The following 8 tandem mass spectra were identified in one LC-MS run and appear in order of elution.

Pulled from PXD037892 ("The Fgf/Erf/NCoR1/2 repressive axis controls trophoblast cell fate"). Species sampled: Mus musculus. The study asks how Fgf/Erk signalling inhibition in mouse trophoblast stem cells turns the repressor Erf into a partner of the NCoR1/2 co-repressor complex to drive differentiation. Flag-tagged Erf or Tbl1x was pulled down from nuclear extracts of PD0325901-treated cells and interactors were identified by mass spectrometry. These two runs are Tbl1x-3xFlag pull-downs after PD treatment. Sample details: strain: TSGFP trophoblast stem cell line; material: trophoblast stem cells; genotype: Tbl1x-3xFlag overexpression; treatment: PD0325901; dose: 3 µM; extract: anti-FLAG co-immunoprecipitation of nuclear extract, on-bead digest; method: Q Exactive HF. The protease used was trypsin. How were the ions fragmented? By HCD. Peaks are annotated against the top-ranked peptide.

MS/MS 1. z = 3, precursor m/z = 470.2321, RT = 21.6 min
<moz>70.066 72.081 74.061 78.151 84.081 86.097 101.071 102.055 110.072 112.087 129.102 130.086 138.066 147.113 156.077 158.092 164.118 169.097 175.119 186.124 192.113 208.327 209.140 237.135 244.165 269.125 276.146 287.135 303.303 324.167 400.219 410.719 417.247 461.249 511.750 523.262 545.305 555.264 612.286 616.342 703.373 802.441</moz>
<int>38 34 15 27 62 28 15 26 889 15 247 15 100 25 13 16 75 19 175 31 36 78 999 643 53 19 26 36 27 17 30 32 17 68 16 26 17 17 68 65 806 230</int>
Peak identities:
- y1, 147.113
- y1^2+, 74.061
- y2, 244.165
- y7^2+, 410.719
- y9^2+, 511.750
- y10^2+, 555.264
- y12^2+, 612.286
- b2, 186.124
- y1-18, 129.102
- y1-17, 130.086
- b2-17, 169.097
- imm(P), 70.066
- imm(K-17), 84.081
- imm(R-17), 112.087
Ranking: {"GKGGSSDGTDRFPK": "90%"}
Intensity explained: 13%
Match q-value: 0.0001

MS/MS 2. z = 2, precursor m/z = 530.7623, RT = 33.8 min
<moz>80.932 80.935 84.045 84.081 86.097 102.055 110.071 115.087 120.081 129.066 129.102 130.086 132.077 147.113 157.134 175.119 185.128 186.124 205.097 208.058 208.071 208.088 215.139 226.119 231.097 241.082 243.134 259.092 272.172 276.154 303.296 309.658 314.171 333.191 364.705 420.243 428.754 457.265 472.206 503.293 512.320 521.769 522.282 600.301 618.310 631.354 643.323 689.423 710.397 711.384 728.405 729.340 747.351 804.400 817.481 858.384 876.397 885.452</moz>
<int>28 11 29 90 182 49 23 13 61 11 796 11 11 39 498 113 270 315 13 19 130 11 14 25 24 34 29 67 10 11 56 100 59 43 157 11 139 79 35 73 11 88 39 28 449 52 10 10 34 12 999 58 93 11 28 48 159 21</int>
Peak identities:
- y1, 147.113
- y2, 276.154
- y6, 618.310
- y6^2+, 309.658
- y7, 747.351
- y8, 876.397
- b2, 185.128
- b3, 314.171
- y1-18, 129.102
- y1-17, 130.086
- y6-18, 600.301
- y7-18, 729.340
- y8-18, 858.384
- a2, 157.134
- internal PGSTE, 472.206
- imm(E-18), 84.045
- imm(K-17), 84.081
- imm(L/I), 86.097
- imm(E), 102.055
Ranking: {"ALEEPGSTEK": "99%"}
Intensity explained: 51%
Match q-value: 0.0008

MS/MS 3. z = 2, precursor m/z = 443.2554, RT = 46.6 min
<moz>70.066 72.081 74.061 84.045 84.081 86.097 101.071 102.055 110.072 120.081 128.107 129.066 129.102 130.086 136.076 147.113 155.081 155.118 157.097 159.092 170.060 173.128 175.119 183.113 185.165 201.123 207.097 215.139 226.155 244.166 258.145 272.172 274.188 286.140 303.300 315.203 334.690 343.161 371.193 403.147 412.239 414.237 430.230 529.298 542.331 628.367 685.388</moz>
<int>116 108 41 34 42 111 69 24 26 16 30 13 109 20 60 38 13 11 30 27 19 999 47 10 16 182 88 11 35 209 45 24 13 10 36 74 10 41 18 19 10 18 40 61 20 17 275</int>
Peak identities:
- y1, 147.113
- y2, 244.166
- y3, 315.203
- y4, 430.230
- y5, 529.298
- y6, 628.367
- y7, 685.388
- b2, 201.123
- b3, 258.145
- y1-18, 129.102
- y1-17, 130.086
- y2-18, 226.155
- b2-18, 183.113
- a1, 74.061
- a2, 173.128
- internal VG, 157.097
- internal VDA, 286.140
- internal GVVD, 371.193
- imm(P), 70.066
- imm(V), 72.081
- imm(K-17), 84.081
Ranking: {"TVGVVDAPK": "99%"}
Intensity explained: 75%
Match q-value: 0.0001

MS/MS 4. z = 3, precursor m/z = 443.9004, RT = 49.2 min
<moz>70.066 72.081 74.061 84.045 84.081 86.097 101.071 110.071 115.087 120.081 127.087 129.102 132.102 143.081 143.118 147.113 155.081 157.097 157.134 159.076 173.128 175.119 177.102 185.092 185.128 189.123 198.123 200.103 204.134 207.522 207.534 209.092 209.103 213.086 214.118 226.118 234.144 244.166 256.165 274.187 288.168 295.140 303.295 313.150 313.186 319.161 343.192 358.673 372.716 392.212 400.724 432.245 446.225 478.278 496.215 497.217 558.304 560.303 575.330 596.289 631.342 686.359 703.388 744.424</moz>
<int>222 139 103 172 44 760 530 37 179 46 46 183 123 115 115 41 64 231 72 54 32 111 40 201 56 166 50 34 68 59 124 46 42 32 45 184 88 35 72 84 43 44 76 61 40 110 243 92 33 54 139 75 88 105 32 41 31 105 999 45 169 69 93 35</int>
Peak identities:
- y1, 147.113
- y1^2+, 74.061
- y2, 234.144
- y4, 446.225
- b7^2+, 392.212
- y1-18, 129.102
- imm(P), 70.066
- imm(K-17), 84.081
- imm(L/I), 86.097
Ranking: {"IKDPDLTTPDSK": "90%"}
Intensity explained: 21%
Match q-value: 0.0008

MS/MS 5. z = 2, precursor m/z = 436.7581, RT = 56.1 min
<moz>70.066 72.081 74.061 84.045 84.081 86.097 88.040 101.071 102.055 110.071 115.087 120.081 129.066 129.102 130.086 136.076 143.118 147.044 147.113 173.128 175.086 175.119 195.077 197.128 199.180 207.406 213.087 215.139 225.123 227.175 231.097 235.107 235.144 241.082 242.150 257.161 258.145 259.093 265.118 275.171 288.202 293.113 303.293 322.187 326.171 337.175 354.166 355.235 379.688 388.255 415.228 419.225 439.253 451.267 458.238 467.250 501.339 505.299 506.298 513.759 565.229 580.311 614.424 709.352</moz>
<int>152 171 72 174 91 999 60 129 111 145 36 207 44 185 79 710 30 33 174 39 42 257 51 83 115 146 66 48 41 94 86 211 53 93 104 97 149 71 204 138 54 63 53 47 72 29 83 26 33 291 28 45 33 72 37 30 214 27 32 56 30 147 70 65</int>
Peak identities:
- y1, 147.113
- y2, 275.171
- y3, 388.255
- y4, 501.339
- y5, 614.424
- b2, 259.093
- y1-18, 129.102
- y1-17, 130.086
- y2-18, 257.161
- y2-17, 258.145
- b2-18, 241.082
- b3-18, 354.166
- b4-18, 467.250
- a1, 102.055
- a2, 231.097
- internal IIQ, 355.235
- imm(E-18), 84.045
- imm(K-17), 84.081
- imm(L/I), 86.097
- imm(Q), 101.071
Ranking: {"EEIIIQK": "98%"}
Intensity explained: 44%
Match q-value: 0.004

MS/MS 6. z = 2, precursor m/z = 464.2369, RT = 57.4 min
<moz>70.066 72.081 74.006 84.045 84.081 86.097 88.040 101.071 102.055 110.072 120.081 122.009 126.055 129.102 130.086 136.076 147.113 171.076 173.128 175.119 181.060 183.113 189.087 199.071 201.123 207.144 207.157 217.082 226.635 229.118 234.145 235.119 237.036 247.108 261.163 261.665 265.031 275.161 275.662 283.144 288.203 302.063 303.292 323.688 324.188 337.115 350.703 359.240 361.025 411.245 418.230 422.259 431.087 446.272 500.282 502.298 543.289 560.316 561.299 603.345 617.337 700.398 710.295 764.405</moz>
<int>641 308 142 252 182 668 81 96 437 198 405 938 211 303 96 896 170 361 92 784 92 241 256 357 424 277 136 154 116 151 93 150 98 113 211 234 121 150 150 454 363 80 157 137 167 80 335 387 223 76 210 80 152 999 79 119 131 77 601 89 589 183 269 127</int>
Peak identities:
- y1, 175.119
- y5, 560.316
- y6, 617.337
- y7, 764.405
- y5-17, 543.289
- a2, 283.144
- imm(V), 72.081
- imm(Q-17), 84.045
- imm(Q), 101.071
- imm(F), 120.081
- imm(Y), 136.076
Ranking: {"YFGAQSVR": "99%"}
Intensity explained: 24%
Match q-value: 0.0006
Probably co-isolated: ESC(mmts)DSALR (2+, m/z 463.69): b2 217.082, y2 288.203, y3 359.240, y4 446.272, y5 561.299, y6 710.295

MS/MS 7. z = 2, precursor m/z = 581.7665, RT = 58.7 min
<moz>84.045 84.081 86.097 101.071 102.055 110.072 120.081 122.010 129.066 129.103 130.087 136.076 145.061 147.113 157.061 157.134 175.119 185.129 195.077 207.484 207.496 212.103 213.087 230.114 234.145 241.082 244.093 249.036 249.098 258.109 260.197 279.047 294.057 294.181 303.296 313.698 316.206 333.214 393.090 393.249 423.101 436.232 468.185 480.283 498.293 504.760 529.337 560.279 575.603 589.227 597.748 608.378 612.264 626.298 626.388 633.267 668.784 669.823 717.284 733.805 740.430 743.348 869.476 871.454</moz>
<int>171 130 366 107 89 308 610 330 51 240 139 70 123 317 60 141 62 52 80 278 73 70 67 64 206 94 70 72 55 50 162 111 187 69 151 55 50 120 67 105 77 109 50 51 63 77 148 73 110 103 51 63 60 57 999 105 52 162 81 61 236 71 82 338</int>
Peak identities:
- y1, 147.113
- y2, 234.145
- y3, 333.214
- y5, 529.337
- y6, 626.388
- y6^2+, 313.698
- y7, 740.430
- y8, 869.476
- b2, 145.061
- b3, 294.057
- b4, 423.101
- y1-18, 129.103
- y1-17, 130.087
- y6-18, 608.378
- internal PPV, 294.181
- internal C(mmts)EN, 393.090
- internal PPVV, 393.249
- internal PPVVS, 480.283
- imm(E-18), 84.045
- imm(K-17), 84.081
- imm(E), 102.055
Ranking: {"SGC(mmts)ENPPVVSK": "99%"}
Intensity explained: 41%
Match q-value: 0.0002

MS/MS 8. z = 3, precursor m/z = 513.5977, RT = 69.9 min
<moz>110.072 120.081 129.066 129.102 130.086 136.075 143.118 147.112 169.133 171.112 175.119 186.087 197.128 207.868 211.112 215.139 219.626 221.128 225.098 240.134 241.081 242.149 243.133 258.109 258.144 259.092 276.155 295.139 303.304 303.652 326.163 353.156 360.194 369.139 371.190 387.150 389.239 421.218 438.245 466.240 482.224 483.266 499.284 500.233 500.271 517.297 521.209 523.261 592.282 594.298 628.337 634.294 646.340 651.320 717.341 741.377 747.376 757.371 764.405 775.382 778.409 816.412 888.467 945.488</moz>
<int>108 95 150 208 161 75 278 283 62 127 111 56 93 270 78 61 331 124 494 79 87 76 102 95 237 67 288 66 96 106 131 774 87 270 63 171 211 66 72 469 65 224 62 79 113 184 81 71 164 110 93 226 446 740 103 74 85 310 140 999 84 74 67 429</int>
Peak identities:
- y1, 147.112
- y2, 276.155
- y3, 389.239
- y4, 517.297
- y5, 646.340
- y6, 775.382
- y7, 888.467
- y8, 945.488
- b2, 225.098
- b3, 353.156
- b4, 466.240
- b5, 594.298
- b6, 651.320
- b6^2+, 326.163
- b7, 764.405
- y1-18, 129.102
- y1-17, 130.086
- y2-18, 258.144
- y4-18, 499.284
- y4-17, 500.271
- y6-18, 757.371
- b6-17, 634.294
- b7-17, 747.376
- a4, 438.245
- internal GL-28, 143.118
- internal GL, 171.112
- internal QG, 186.087
- internal LE-28, 215.139
- internal EE-18, 241.081
- internal QI, 242.149
- internal LE, 243.133
- internal EQ, 258.109
- internal EE, 259.092
- internal EEQ-18, 369.139
- internal EQI, 371.190
- internal EEQ, 387.150
- internal LEEQ, 500.233
- imm(H), 110.072
Ranking: {"SHQIQGLEEQIEK": "99%"}
Intensity explained: 75%
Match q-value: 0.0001